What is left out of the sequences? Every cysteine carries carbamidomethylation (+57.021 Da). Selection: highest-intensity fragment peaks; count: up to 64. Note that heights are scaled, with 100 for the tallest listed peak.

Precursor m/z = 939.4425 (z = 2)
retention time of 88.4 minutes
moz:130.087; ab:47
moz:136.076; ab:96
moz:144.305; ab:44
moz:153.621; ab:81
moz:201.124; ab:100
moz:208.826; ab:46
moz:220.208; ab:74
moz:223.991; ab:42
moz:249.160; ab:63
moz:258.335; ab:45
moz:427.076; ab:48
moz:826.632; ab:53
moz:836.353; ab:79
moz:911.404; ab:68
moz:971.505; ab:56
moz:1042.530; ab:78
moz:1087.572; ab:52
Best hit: DIDPMTYAYYQDVKR, tentative, 60%
Precursor neutral mass: 1876.870 Da
Explained peaks:
moz:130.087; ab:47; label:?
moz:136.076; ab:96; label:Imm-Y
moz:144.305; ab:44; label:?
moz:153.621; ab:81; label:?
moz:201.124; ab:100; label:a2
moz:208.826; ab:46; label:?
moz:220.208; ab:74; label:?
moz:223.991; ab:42; label:?
moz:249.160; ab:63; label:?
moz:258.335; ab:45; label:?
moz:427.076; ab:48; label:?
moz:826.632; ab:53; label:?
moz:836.353; ab:79; label:b7
moz:911.404; ab:68; label:?
moz:971.505; ab:56; label:y7
moz:1042.530; ab:78; label:y8
moz:1087.572; ab:52; label:?

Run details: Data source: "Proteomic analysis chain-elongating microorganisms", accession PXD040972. Recorded for this sample: organism: Clostridium kluyveri-dominated enrichment culture; material: cell pellet; medium: mineral medium. Digestion protease: trypsin. Note that the data were acquired on Q Exactive with HCD fragmentation.